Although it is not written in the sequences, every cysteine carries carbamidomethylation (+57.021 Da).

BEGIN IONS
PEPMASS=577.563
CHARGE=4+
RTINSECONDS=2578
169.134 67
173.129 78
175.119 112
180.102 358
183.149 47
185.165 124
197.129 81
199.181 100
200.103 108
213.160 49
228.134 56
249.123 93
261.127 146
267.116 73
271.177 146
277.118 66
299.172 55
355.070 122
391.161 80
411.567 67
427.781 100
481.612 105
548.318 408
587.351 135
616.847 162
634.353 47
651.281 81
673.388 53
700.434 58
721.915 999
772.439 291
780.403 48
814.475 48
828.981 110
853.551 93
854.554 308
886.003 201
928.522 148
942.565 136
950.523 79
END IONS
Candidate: IM(+15.99)FENLTPLHPNRPLTLER
Conf.: very high
Molecular formula: C103H167N29O29S
Theoretical neutral mass: 2306.2205 Da
Explained intensity: 57%
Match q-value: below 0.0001
Source protein: Transcription termination factor Rho (rho, A0AAE5ZEC5)
Location: 131-149
Measured neutral mass: 2306.223 Da
Stretches of unproven order: I1-M2, P11-E18
Fragment assignments:
y1 175.119
b2-CH4SO 197.129
int. NL 228.134
int. FE-CO 249.123
b2 261.127
int. FE 277.118
int. FEN 391.161
y10 3+ 411.567
y12 3+ 481.612
y9 2+ 548.318
y10 2+ 616.847
b5 651.281
y11 2+ 673.388
y12 2+ 721.915
y13 2+ 772.439
y14 2+ 828.981
y15 2+ 886.003
y16 2+ 950.523

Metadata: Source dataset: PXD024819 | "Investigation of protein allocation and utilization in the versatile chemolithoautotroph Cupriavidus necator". The sample is from Cupriavidus necator H16. Digested with trypsin. The instrument in this experiment was Q Exactive HF; ions were fragmented by HCD.